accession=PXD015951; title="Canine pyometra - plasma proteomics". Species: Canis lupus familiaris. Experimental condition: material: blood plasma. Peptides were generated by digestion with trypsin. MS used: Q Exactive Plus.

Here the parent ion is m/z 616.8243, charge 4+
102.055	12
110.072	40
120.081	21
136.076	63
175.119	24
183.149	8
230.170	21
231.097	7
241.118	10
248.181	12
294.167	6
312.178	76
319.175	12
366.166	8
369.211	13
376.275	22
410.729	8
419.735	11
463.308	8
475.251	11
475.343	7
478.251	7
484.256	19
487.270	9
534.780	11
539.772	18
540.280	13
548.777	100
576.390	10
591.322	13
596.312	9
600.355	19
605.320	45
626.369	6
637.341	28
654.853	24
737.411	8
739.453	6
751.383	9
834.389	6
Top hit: [+229.1629]-EGAIHTEEIVYELNPLDHR
Match confidence: 99%
Mods: a TMT 6/10/11-plex tag on the N-terminus; Mass error: +3.4 ppm; Share of listed intensity explained: 78%; Order not fixed by the main ion series: E1-A3, Y11-L13, P15-D17
Peak identities: imm. E = 102.06, imm. H = 110.07, imm. Y = 136.08, y1+ = 175.12, cleaved tag = 230.17, TE internal = 231.10, y2-H2O+ = 294.17, y2+ = 312.18, y5++ = 319.18, b5++ = 369.21, b6-H2O++ = 410.73, b6++ = 419.74, b7-H2O++ = 475.25, b7++ = 484.26, b3+ = 487.27, b8-H2O++ = 539.77, b8++ = 548.78, b9-H2O++ = 596.31, b4+ = 600.36, b9++ = 605.32, y5+ = 637.34, b10++ = 654.85, b5+ = 737.41, y6+ = 751.38